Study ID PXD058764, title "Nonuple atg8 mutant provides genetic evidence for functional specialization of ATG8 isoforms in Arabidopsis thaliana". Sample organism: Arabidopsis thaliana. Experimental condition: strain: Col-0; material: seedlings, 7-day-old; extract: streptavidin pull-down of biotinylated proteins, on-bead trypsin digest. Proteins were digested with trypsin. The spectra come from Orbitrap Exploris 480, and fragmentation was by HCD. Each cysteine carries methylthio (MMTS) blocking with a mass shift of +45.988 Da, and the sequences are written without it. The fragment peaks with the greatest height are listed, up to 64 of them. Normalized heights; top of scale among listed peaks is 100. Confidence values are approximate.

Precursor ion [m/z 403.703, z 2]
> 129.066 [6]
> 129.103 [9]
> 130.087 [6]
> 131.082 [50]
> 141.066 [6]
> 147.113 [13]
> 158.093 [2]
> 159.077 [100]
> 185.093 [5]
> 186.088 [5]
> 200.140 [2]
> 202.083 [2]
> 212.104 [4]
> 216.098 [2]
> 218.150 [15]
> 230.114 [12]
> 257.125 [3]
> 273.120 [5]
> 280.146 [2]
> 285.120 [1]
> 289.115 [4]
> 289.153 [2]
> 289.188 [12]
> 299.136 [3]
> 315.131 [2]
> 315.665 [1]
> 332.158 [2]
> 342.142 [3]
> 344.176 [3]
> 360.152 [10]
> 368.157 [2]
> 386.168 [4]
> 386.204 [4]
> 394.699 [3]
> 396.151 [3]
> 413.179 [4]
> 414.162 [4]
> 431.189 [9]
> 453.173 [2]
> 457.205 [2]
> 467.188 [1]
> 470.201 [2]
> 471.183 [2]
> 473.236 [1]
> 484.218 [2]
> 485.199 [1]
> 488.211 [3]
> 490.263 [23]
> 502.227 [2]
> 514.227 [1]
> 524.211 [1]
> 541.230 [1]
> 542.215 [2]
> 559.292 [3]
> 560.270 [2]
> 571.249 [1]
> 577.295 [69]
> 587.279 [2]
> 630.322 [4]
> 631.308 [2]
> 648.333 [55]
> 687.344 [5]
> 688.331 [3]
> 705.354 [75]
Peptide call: TGASSNAAK
Conf.: 99%
Alternatives: none
Modified residues: none; Elemental formula: C31H55N11O14; Cleavages seen: 7 of 8; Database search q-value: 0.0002; Cleavage: one end was not made by the enzyme; Order taken from the database: S5-N6
Assigned peaks: 159.077 b2 | 705.354 y8 | 577.295 y6 | 648.333 y7 | 131.082 a2 | 490.263 y5 | 218.150 y2 | 147.113 y1 | 230.114 b3 | 289.188 y3 | 360.152 internal-ASSN | 129.103 y1-H2O | 141.066 b2-H2O | 129.066 internal-GA | 130.087 y1-NH3 | 687.344 y8-H2O | 273.120 internal-SNA | 186.088 internal-NA | 386.168 b5-H2O | 386.204 y4-NH3 | 212.104 b3-H2O | 630.322 y7-H2O | 289.115 internal-SSN | 299.136 b4-H2O | 257.125 internal-NAA | 688.331 y8-NH3 | 344.176 y8-H2O++ | 394.699 precursor-H2O++ | 202.083 internal-SN | 289.153 y6++ | 200.140 y2-H2O | 216.098 internal-GAS | 560.270 y6-NH3 | 280.146 y6-H2O++ | 631.308 y7-NH3 | 158.093 internal-NA-CO | 315.665 y7-H2O++ | 473.236 y5-NH3 | 571.249 b7-H2O